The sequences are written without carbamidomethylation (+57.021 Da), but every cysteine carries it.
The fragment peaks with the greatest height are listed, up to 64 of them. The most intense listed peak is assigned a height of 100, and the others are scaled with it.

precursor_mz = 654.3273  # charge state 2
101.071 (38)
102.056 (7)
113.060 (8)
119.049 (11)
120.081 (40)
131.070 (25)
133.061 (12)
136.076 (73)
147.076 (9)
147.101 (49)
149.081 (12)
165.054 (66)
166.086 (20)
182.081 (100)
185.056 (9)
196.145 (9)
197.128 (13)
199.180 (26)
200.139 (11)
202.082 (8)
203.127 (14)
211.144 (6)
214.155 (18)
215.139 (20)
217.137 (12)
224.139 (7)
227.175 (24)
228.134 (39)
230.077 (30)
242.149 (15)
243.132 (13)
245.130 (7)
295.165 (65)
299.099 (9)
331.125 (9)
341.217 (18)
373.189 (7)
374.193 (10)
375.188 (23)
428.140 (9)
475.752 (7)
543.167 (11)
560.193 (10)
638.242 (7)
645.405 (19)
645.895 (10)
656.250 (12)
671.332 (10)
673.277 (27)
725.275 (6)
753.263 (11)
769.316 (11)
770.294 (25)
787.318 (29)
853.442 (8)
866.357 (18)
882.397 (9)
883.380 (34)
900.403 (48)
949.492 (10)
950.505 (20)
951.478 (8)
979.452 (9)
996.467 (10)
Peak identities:
y1 +Y 182.081
y2 +L 295.165
b2 +DN 230.077
b5 +SEN 560.193
b6 +L 673.277
b7 +N 787.318
b8 +I 900.403
b3-H2O 299.099
b4-H2O 428.140
b5-NH3 543.167
b6-NH3 656.250
b7-H2O 769.316
b7-NH3 770.294
b8-H2O 882.397
b8-NH3 883.380
b9-NH3 996.467
a2 202.082
internal IL-CO 199.180
internal NL-CO 200.139
internal IL 227.175
internal NL 228.134
internal NSE 331.125
internal LNI 341.217
immonium E 102.056
immonium Y 136.076
Call: DNSENLNILLY [near certain]
Modified residues: none
Elemental formula: C57H90N14O21
Monoisotopic mass: 1306.6405 Da
Explained intensity: 52%
Bonds covered: 7 of 10
Measured neutral mass: 1306.640 Da
Termini: one end was not made by the enzyme
Order not fixed by the main ion series: D1-N2, S3-N5

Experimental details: The proteins had been digested by trypsin. The instrument was Q Exactive HF, and the fragmentation method was HCD.